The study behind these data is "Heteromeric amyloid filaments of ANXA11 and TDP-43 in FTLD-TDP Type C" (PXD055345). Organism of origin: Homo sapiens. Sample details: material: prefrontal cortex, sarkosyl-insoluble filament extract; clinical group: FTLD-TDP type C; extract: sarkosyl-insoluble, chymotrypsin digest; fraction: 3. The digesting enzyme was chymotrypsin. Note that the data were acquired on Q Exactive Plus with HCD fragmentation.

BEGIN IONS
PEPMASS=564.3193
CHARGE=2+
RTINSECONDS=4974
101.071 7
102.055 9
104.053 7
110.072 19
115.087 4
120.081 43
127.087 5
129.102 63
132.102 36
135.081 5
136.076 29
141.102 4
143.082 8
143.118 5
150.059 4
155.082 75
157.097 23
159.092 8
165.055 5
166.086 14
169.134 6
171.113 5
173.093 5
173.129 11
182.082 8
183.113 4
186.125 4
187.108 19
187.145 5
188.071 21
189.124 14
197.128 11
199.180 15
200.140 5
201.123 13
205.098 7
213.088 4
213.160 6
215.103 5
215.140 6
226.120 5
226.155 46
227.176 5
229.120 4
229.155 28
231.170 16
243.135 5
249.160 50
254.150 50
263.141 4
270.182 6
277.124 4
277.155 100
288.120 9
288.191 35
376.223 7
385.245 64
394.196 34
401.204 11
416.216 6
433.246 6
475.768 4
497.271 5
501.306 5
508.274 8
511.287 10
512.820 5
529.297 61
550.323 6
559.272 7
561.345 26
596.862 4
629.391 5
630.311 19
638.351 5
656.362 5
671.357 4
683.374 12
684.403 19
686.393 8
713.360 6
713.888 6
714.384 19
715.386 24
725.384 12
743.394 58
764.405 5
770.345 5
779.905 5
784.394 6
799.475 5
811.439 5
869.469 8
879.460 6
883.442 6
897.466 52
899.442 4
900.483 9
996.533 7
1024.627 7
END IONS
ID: DVKTDALPGVL (very strong)
Elemental formula: C50H86N12O17 | Error: +0.6 ppm | Intensity explained: 28% | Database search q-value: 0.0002 | Protein match: Leucine--tRNA ligase, mitochondrial (LARS2, Q15031) | Taxon: Homo sapiens
Labelled peaks:
  132.102 y1
  187.108 a2
  213.160 y2-H2O
  215.103 b2
  231.170 y2
  254.150 internal PGV
  270.182 y3-H2O
  288.120 internal TDA
  288.191 y3
  385.245 y4
  401.204 internal TDAL
  416.216 internal KTDA
  559.272 b5
  630.311 b6
  725.384 b7-H2O
  743.394 b7
  869.469 a9
  879.460 b9-H2O
  897.466 b9
  996.533 b10